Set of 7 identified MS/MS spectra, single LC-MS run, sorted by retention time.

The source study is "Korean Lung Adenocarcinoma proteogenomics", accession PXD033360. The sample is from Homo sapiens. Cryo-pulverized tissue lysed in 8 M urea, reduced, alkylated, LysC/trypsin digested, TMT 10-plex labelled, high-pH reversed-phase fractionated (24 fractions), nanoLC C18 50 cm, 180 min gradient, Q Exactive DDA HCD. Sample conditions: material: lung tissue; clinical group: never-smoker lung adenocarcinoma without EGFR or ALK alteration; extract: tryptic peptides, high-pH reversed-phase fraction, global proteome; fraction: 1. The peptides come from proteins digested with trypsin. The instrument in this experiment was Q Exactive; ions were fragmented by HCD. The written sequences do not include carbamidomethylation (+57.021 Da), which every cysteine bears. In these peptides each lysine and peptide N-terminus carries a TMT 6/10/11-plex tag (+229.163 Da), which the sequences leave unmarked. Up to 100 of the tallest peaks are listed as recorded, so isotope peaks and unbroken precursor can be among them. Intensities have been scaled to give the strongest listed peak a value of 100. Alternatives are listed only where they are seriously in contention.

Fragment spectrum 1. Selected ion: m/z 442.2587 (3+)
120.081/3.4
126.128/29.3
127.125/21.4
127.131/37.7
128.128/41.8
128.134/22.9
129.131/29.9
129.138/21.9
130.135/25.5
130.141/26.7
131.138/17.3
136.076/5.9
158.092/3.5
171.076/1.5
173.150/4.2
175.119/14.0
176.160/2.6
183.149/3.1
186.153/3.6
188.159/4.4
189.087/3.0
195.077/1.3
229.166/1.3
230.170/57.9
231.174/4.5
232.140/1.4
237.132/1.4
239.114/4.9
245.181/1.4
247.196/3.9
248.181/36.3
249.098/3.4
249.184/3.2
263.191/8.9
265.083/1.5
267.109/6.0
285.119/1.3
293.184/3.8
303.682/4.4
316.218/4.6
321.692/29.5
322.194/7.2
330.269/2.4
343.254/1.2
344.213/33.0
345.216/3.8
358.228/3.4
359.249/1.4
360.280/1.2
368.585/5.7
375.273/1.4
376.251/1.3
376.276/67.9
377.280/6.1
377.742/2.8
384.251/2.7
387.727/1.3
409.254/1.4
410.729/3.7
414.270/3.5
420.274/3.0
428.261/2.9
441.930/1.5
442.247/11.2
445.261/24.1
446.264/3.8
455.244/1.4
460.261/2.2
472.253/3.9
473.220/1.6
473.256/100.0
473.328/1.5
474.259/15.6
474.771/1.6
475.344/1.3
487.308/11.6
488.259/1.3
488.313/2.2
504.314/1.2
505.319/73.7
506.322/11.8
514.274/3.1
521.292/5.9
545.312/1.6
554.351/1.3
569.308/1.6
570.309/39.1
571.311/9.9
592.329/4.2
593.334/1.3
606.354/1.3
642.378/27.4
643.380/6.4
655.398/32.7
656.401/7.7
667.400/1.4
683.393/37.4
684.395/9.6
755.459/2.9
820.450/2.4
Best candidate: NEPLHEK [99%]
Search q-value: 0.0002
Fragment assignments: 376.276 y1 +K | 505.319 y2 +E | 642.378 y3 +H | 321.692 y3(2+) | 755.459 y4 +L | 344.213 b1 +N | 473.256 b2 +E | 570.309 b3 +P | 683.393 b4 +L | 820.450 b5 +H | 410.729 b5(2+) | 359.249 y1-NH3 | 487.308 y2-H2O | 455.244 b2-H2O | 316.218 a1 | 445.261 a2 | 655.398 a4 | 239.114 internal HE-CO | 249.098 internal HE-H2O | 267.109 internal HE | 230.170 intact tag | 126.128 tag reporter | 127.125 tag reporter | 127.131 tag reporter | 128.128 tag reporter | 128.134 tag reporter | 129.131 tag reporter | 129.138 tag reporter | 130.135 tag reporter | 130.141 tag reporter | 131.138 tag reporter | 231.174 intact tag isotope | 322.194 y3(2+) isotope | 345.216 b1 isotope | 377.280 y1 isotope | 446.264 a2 isotope | 474.259 b2 isotope | 488.313 y2-H2O isotope | 506.322 y2 isotope | 571.311 b3 isotope | 643.380 y3 isotope | 656.401 a4 isotope | 684.395 b4 isotope

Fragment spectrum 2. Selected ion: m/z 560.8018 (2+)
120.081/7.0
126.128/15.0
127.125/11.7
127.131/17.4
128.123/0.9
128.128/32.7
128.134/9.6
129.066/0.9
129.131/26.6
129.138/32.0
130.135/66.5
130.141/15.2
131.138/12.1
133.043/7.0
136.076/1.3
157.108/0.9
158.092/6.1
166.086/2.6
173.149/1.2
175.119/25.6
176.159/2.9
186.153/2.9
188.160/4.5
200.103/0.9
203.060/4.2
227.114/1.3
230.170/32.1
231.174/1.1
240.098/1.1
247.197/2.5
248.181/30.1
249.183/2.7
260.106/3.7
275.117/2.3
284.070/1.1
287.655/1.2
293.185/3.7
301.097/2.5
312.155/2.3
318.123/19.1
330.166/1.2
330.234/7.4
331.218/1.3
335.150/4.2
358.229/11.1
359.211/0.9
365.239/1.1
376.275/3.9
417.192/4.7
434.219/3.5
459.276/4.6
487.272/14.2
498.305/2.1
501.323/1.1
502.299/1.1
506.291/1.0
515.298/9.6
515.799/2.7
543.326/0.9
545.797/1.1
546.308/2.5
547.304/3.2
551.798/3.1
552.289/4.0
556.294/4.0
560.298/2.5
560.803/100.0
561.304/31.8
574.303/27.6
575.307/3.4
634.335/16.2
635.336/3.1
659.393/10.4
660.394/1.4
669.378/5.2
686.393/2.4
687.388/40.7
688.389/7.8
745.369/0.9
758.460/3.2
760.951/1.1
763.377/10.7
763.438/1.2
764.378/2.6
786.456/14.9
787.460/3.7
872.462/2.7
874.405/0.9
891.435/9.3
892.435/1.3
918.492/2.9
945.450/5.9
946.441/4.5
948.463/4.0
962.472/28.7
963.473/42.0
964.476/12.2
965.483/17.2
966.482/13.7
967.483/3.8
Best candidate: QESLVCR [99%]
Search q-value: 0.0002
Fragment assignments: 175.119 y1 +R | 335.150 y2 +C | 434.219 y3 +V | 547.304 y4 +L | 634.335 y5 +S | 763.377 y6 +E | 358.229 b1 +Q | 487.272 b2 +E | 574.303 b3 +S | 687.388 b4 +L | 786.456 b5 +V | 157.108 y1-H2O | 158.092 y1-NH3 | 318.123 y2-NH3 | 417.192 y3-NH3 | 745.369 y6-H2O | 556.294 b3-H2O | 669.378 b4-H2O | 330.234 a1 | 459.276 a2 | 546.308 a3 | 659.393 a4 | 758.460 a5 | 551.798 precursor-H2O(2+) | 552.289 precursor-NH3(2+) | 560.803 precursor(2+) | 260.106 internal VC | 312.155 internal ESL-H2O | 330.166 internal ESL | 133.043 imm. C(cam) | 230.170 intact tag | 126.128 tag reporter | 127.125 tag reporter | 127.131 tag reporter | 128.123 tag reporter | 128.128 tag reporter | 128.134 tag reporter | 129.131 tag reporter | 129.138 tag reporter | 130.135 tag reporter | 130.141 tag reporter | 131.138 tag reporter | 231.174 intact tag isotope | 561.304 precursor(2+) isotope | 575.307 b3 isotope | 635.336 y5 isotope | 660.394 a4 isotope | 688.389 b4 isotope | 764.378 y6 isotope | 787.460 b5 isotope

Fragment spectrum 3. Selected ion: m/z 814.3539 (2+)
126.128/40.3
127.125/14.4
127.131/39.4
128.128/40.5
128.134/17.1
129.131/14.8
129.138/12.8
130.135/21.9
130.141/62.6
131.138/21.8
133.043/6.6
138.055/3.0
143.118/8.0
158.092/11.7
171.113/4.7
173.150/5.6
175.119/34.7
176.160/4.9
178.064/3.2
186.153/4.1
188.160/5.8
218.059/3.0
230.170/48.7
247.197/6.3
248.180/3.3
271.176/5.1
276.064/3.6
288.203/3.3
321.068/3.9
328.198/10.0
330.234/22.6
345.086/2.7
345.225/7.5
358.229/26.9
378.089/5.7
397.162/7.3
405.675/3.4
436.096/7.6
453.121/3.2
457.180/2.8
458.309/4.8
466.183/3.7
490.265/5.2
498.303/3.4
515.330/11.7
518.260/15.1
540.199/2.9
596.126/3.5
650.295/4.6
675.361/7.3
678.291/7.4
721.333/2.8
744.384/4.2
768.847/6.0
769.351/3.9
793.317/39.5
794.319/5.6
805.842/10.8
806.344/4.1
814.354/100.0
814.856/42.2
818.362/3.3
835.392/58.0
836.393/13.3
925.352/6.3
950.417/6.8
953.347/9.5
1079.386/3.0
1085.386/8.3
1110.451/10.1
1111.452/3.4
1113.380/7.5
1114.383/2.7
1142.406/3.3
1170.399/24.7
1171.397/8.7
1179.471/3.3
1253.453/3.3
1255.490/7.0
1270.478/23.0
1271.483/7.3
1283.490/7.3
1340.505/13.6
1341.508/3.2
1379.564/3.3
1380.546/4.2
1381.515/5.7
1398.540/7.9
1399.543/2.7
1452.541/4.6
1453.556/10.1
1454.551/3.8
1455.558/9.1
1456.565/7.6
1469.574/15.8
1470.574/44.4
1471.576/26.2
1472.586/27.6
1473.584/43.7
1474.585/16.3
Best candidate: QCCDCCGLGLR [99%]
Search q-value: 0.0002
Fragment assignments: 175.119 y1 +R | 288.203 y2 +L | 345.225 y3 +G | 458.309 y4 +L | 515.330 y5 +G | 675.361 y6 +C | 835.392 y7 +C | 950.417 y8 +D | 1110.451 y9 +C | 1270.478 y10 +C | 358.229 b1 +Q | 518.260 b2 +C | 678.291 b3 +C | 793.317 b4 +D | 953.347 b5 +C | 1113.380 b6 +C | 1170.399 b7 +G | 1283.490 b8 +L | 1340.505 b9 +G | 158.092 y1-NH3 | 271.176 y2-NH3 | 328.198 y3-NH3 | 498.303 y5-NH3 | 818.362 y7-NH3 | 1253.453 y10-NH3 | 330.234 a1 | 490.265 a2 | 650.295 a3 | 925.352 a5 | 1085.386 a6 | 1142.406 a7 | 1255.490 a8 | 805.842 precursor-NH3(2+) | 814.354 precursor(2+) | 143.118 internal GL-CO | 171.113 internal GL | 218.059 internal CG | 276.064 internal CD | 321.068 internal CC | 378.089 internal CCG | 436.096 internal CCD | 596.126 internal CCDC | 133.043 imm. C(cam) | 230.170 intact tag | 126.128 tag reporter | 127.125 tag reporter | 127.131 tag reporter | 128.128 tag reporter | 128.134 tag reporter | 129.131 tag reporter | 129.138 tag reporter | 130.135 tag reporter | 130.141 tag reporter | 131.138 tag reporter | 794.319 b4 isotope | 806.344 precursor-NH3(2+) isotope | 814.856 precursor(2+) isotope | 836.393 y7 isotope | 1111.452 y9 isotope | 1114.383 b6 isotope | 1171.397 b7 isotope | 1271.483 y10 isotope | 1341.508 b9 isotope

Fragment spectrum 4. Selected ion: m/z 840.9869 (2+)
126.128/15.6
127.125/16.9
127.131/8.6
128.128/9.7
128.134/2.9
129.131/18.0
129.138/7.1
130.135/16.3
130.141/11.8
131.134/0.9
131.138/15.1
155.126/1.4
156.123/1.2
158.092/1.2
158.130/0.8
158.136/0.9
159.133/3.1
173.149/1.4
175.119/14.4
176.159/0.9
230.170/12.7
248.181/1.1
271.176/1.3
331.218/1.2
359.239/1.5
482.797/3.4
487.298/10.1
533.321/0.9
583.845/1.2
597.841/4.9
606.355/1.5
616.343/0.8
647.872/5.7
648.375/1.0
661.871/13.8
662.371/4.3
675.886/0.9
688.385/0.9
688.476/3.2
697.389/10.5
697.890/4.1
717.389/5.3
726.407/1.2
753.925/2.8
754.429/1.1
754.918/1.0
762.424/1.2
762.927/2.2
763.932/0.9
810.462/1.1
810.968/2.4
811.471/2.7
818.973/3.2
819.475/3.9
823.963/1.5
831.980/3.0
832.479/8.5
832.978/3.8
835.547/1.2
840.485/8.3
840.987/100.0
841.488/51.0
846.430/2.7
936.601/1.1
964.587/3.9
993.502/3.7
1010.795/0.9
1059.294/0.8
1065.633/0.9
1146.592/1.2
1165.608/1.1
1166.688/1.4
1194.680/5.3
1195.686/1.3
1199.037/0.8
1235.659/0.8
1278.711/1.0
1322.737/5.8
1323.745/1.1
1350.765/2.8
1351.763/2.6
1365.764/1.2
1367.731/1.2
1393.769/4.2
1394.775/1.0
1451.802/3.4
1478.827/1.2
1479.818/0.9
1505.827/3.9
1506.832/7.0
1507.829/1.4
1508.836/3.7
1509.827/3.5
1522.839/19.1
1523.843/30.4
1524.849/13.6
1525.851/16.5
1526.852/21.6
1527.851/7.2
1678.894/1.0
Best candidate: TKFETEQALR [99%]
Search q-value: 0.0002
Fragment assignments: 175.119 y1 +R | 359.239 y3 +AL | 487.298 y4 +Q | 616.343 y5 +E | 717.389 y6 +T | 846.430 y7 +E | 993.502 y8 +F | 1350.765 y9 +K | 675.886 y9(2+) | 331.218 b1 +T | 688.476 b2 +K | 835.547 b3 +F | 964.587 b4 +E | 1065.633 b5 +T | 533.321 b5(2+) | 1194.680 b6 +E | 597.841 b6(2+) | 1322.737 b7 +Q | 661.871 b7(2+) | 1393.769 b8 +A | 697.389 b8(2+) | 753.925 b9(2+) +L | 158.092 y1-NH3 | 271.176 y2-NH3 | 688.385 b8-H2O(2+) | 1166.688 a6 | 831.980 precursor-H2O(2+) | 832.479 precursor-NH3(2+) | 840.987 precursor(2+) | 230.170 intact tag | 126.128 tag reporter | 127.125 tag reporter | 127.131 tag reporter | 128.128 tag reporter | 128.134 tag reporter | 129.131 tag reporter | 129.138 tag reporter | 130.135 tag reporter | 130.141 tag reporter | 131.134 tag reporter | 131.138 tag reporter | 662.371 b7(2+) isotope | 697.890 b8(2+) isotope | 754.429 b9(2+) isotope | 832.978 precursor-NH3(2+) isotope | 841.488 precursor(2+) isotope | 1195.686 b6 isotope | 1323.745 b7 isotope | 1351.763 y9 isotope | 1394.775 b8 isotope

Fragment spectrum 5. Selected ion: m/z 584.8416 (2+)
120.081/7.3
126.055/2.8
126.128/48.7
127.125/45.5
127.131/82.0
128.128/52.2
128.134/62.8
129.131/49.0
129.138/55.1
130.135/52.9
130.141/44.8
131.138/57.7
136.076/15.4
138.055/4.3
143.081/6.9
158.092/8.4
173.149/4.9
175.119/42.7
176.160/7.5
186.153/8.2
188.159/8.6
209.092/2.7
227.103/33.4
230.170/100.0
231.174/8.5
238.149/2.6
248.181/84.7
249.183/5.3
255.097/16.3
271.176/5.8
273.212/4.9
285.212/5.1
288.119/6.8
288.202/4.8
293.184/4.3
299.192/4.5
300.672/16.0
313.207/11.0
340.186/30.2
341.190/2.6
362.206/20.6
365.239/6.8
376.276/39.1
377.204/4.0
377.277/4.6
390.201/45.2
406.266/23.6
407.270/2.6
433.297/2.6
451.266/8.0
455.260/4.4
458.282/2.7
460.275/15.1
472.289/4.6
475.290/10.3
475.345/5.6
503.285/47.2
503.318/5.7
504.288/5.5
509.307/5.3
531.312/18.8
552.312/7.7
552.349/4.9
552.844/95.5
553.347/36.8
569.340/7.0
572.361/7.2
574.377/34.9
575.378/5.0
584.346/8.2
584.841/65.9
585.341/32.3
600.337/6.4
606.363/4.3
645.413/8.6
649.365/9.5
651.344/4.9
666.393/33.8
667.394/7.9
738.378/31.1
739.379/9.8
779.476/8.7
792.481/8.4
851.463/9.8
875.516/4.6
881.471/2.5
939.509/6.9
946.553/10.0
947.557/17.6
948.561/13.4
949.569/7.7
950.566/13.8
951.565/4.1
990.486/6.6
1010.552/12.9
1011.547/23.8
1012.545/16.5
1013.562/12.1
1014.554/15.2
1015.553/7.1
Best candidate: CLPPPSIR [99%]
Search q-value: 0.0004
Fragment assignments: 175.119 y1 +R | 288.202 y2 +I | 472.289 y4 +PS | 569.340 y5 +P | 666.393 y6 +P | 779.476 y7 +L | 390.201 b1 +C | 503.285 b2 +L | 600.337 b3 +P | 881.471 b6 +PPS | 158.092 y1-NH3 | 271.176 y2-NH3 | 455.260 y4-NH3 | 552.312 y5-NH3 | 649.365 y6-NH3 | 362.206 a1 | 475.290 a2 | 584.841 precursor(2+) | 230.170 intact tag | 126.128 tag reporter | 127.125 tag reporter | 127.131 tag reporter | 128.128 tag reporter | 128.134 tag reporter | 129.131 tag reporter | 129.138 tag reporter | 130.135 tag reporter | 130.141 tag reporter | 131.138 tag reporter | 231.174 intact tag isotope | 504.288 b2 isotope | 585.341 precursor(2+) isotope | 667.394 y6 isotope

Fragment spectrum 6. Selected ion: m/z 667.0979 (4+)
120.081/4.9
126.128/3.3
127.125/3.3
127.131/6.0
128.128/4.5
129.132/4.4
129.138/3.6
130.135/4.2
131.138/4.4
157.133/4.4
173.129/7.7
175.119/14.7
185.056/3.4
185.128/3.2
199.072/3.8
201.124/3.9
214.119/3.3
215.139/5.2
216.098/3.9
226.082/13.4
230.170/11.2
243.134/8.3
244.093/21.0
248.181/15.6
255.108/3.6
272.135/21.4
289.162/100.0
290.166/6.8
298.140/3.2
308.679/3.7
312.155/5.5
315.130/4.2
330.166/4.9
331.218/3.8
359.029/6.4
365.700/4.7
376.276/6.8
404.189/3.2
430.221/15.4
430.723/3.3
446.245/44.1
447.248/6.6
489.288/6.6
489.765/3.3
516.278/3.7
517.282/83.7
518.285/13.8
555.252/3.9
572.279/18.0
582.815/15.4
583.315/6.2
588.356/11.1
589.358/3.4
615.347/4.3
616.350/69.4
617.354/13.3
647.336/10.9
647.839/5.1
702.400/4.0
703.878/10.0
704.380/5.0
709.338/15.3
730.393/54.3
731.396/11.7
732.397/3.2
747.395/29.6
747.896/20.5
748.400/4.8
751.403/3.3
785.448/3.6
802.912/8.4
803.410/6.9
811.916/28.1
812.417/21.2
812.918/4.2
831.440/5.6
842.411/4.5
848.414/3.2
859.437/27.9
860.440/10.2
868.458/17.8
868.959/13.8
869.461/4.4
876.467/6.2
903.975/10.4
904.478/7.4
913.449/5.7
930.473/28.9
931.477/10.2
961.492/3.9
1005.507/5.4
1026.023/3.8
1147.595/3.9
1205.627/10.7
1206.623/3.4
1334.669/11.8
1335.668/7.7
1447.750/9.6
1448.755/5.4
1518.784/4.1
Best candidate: TDAVNEALESLESVLRHPADNR [99%]
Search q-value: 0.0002
Fragment assignments: 175.119 y1 +R | 289.162 y2 +N | 404.189 y3 +D | 572.279 y5 +PA | 709.338 y6 +H | 489.765 y8(2+) +LR | 582.815 y10(2+) +SV | 647.336 y11(2+) +E | 703.878 y12(2+) +L | 747.395 y13(2+) +S | 811.916 y14(2+) +E | 868.458 y15(2+) +L | 903.975 y16(2+) +A | 331.218 b1 +T | 446.245 b2 +D | 517.282 b3 +A | 616.350 b4 +V | 730.393 b5 +N | 859.437 b6 +E | 930.473 b7 +A | 272.135 y2-NH3 | 555.252 y5-NH3 | 848.414 y7-NH3 | 961.492 y8-NH3 | 1147.595 y10-NH3 | 802.912 y14-H2O(2+) | 842.411 b6-NH3 | 913.449 b7-NH3 | 489.288 a3 | 588.356 a4 | 702.400 a5 | 831.440 a6 | 157.133 internal AL-CO | 173.129 internal SL-CO | 185.128 internal AL | 201.124 internal SL | 214.119 internal VN | 215.139 internal LE-CO | 216.098 internal NE-CO | 226.082 internal NE-H2O | 243.134 internal LE | 244.093 internal NE | 312.155 internal LES-H2O | 315.130 internal NEA | 330.166 internal LES | 230.170 intact tag | 126.128 tag reporter | 127.125 tag reporter | 127.131 tag reporter | 128.128 tag reporter | 129.132 tag reporter | 129.138 tag reporter | 130.135 tag reporter | 131.138 tag reporter | 290.166 y2 isotope | 447.248 b2 isotope | 518.285 b3 isotope | 583.315 y10(2+) isotope | 589.358 a4 isotope | 617.354 b4 isotope | 647.839 y11(2+) isotope | 704.380 y12(2+) isotope | 731.396 b5 isotope | 732.397 b5 2nd isotope | 747.896 y13(2+) isotope | 748.400 y13(2+) 2nd isotope | 803.410 y14-H2O(2+) isotope | 812.417 y14(2+) isotope | 812.918 y14(2+) 2nd isotope | 860.440 b6 isotope | 868.959 y15(2+) isotope | 869.461 y15(2+) 2nd isotope | 904.478 y16(2+) isotope | 931.477 b7 isotope

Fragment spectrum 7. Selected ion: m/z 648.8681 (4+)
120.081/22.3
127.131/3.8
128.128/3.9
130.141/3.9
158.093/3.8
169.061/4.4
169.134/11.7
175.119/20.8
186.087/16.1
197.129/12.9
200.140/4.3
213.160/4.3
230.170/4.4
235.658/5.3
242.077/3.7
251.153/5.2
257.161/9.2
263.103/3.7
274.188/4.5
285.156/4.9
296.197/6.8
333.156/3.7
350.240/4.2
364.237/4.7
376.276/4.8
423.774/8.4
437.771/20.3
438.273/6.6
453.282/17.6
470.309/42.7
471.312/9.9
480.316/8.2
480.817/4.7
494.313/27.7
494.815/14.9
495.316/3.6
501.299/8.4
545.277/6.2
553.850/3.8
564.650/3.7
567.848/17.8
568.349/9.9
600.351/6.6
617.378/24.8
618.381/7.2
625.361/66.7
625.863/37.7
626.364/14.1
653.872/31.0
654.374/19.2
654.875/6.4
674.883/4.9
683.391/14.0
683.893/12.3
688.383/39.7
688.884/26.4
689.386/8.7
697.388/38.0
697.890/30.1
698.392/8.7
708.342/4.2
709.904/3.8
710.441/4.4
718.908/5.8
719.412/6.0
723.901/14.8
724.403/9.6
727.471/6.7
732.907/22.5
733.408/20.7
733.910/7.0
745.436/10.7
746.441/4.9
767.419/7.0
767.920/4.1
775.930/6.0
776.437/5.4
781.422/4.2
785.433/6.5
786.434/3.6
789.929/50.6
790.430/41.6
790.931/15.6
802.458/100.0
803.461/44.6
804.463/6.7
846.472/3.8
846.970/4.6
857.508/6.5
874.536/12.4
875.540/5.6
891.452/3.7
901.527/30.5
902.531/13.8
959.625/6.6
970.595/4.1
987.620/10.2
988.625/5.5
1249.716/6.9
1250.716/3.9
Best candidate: RDILFLFDGSANLVGQFPVVR [99%]
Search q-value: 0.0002
Fragment assignments: 175.119 y1 +R | 274.188 y2 +V | 470.309 y4 +PV | 235.658 y4(2+) | 617.378 y5 +F | 745.436 y6 +Q | 802.458 y7 +G | 901.527 y8 +V | 600.351 y11(2+) +ANL | 501.299 b2 +RD | 251.153 b2(2+) | 727.471 b4 +IL | 364.237 b4(2+) | 874.536 b5 +F | 437.771 b5(2+) | 987.620 b6 +L | 494.313 b6(2+) | 567.848 b7(2+) +F | 1249.716 b8 +D | 625.361 b8(2+) | 653.872 b9(2+) +G | 697.388 b10(2+) +S | 732.907 b11(2+) +A | 789.929 b12(2+) +N | 846.472 b13(2+) +L | 158.093 y1-NH3 | 257.161 y2-NH3 | 453.282 y4-NH3 | 785.433 y7-NH3 | 710.441 b4-NH3 | 857.508 b5-NH3 | 970.595 b6-NH3 | 688.383 b10-H2O(2+) | 723.901 b11-H2O(2+) | 781.422 b12-NH3(2+) | 959.625 a6 | 169.134 internal PV-CO | 186.087 internal AN | 197.129 internal PV | 213.160 internal LV | 263.103 internal FD | 285.156 internal VGQ | 296.197 internal PVV | 333.156 internal GQF | 120.081 imm. F | 230.170 intact tag | 127.131 tag reporter | 128.128 tag reporter | 130.141 tag reporter | 438.273 b5(2+) isotope | 471.312 y4 isotope | 494.815 b6(2+) isotope | 495.316 b6(2+) 2nd isotope | 568.349 b7(2+) isotope | 618.381 y5 isotope | 625.863 b8(2+) isotope | 626.364 b8(2+) 2nd isotope | 654.374 b9(2+) isotope | 654.875 b9(2+) 2nd isotope | 688.884 b10-H2O(2+) isotope | 689.386 b10-H2O(2+) 2nd isotope | 697.890 b10(2+) isotope | 698.392 b10(2+) 2nd isotope | 724.403 b11-H2O(2+) isotope | 733.408 b11(2+) isotope | 733.910 b11(2+) 2nd isotope | 746.441 y6 isotope | 786.434 y7-NH3 isotope | 790.430 b12(2+) isotope | 790.931 b12(2+) 2nd isotope | 803.461 y7 isotope | 804.463 y7 2nd isotope | 846.970 b13(2+) isotope | 875.540 b5 isotope | 902.531 y8 isotope | 988.625 b6 isotope | 1250.716 b8 isotope